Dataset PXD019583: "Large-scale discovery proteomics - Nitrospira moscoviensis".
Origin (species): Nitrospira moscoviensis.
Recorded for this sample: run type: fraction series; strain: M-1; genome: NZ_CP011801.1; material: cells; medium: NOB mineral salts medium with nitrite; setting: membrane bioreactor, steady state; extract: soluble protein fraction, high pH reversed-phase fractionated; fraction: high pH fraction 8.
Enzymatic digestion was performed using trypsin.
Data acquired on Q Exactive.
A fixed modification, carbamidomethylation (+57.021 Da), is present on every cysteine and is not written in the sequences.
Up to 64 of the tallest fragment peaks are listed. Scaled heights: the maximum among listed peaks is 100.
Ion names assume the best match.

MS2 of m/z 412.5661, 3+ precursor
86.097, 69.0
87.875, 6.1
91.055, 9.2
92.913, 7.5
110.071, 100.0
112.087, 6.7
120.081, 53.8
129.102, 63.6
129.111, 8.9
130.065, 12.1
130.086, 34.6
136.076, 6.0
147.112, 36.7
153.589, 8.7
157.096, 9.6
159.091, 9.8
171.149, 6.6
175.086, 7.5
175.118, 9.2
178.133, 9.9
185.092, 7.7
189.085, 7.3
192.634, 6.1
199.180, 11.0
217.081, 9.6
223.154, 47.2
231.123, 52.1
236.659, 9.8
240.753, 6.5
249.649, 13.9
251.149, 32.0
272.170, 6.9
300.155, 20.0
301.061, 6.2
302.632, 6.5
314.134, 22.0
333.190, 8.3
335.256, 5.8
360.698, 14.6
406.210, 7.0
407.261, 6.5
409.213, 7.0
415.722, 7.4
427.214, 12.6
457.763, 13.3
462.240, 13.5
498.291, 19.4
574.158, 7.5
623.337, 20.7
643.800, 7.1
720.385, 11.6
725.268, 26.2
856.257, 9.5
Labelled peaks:
y1: 147.11
y3: 407.26
y5: 623.34
y6: 720.39
y6 2+: 360.70
b2: 251.15
y1-H2O: 129.10
y1-NH3: 130.09
b4-H2O: 498.29
b4-H2O 2+: 249.65
b7-H2O 2+: 406.21
a2: 223.15
internal-PS-CO: 157.10
internal-PS: 185.09
internal-SE-CO: 189.09
internal-SE: 217.08
internal-PSE: 314.13
internal-PSEL: 427.21
immonium L/I: 86.10
immonium H: 110.07
immonium F: 120.08
Top hit: HIKHPSELFK
Reliability: 99%
Next best: none
Modified residues: none | Formula: C58H90N16O14 | Share of listed intensity explained: 64% | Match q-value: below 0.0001 | Organism: Nitrospira moscoviensis | Neutral mass: 1234.676 Da | Residues the ladder does not order: H1-I2, K3-H4, S6-E7, L8-F9